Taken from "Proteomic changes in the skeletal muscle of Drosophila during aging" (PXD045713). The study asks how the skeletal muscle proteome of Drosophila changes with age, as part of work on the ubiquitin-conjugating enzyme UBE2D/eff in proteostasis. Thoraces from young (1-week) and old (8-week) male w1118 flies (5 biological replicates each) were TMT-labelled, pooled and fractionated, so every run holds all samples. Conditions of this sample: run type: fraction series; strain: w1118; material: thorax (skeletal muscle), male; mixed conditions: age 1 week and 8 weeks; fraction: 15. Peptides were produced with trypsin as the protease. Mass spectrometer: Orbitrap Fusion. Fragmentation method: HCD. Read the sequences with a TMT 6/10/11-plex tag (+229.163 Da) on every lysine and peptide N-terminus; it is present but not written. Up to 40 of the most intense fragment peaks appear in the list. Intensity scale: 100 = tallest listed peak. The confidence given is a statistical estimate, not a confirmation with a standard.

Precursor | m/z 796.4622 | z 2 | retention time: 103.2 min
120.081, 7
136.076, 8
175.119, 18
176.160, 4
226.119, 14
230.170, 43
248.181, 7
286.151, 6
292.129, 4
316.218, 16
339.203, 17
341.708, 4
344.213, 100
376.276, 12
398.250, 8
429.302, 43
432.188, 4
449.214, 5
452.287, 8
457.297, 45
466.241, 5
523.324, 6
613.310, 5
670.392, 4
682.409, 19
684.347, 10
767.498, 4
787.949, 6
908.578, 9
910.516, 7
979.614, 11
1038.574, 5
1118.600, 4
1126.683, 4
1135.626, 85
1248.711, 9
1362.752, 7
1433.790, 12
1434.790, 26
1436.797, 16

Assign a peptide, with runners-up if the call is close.
NIPQLIAFYQR
Estimated confidence: high

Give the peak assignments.
y_1 +R	175.12
y_3 +YQ	466.24
y_4 +F	613.31
y_5 +A	684.35
y_7 +LI	910.52
y_8 +Q	1038.57
y_9 +P	1135.63
y_10 +I	1248.71
b_1 +N	344.21
b_2 +I	457.30
b_4 +PQ	682.41
b_6 +LI	908.58
b_7 +A	979.61
b_8 +F	1126.68
y_2-NH3	286.15
y_3-NH3	449.21
y_9-NH3	1118.60
a_1	316.22
a_2	429.30
precursor-NH3++	787.95
internal PQ	226.12
internal YQ	292.13
internal IPQ	339.20
internal IPQL	452.29
internal PQLIA	523.32
internal PQLIAF	670.39
imm F	120.08
imm Y	136.08
tag ion	230.17

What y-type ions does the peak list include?
y1, y3, y4, y5, y7, y8, y9 and y10.

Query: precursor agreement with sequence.
Error +0.8 ppm vs. calculated m/z 796.4615.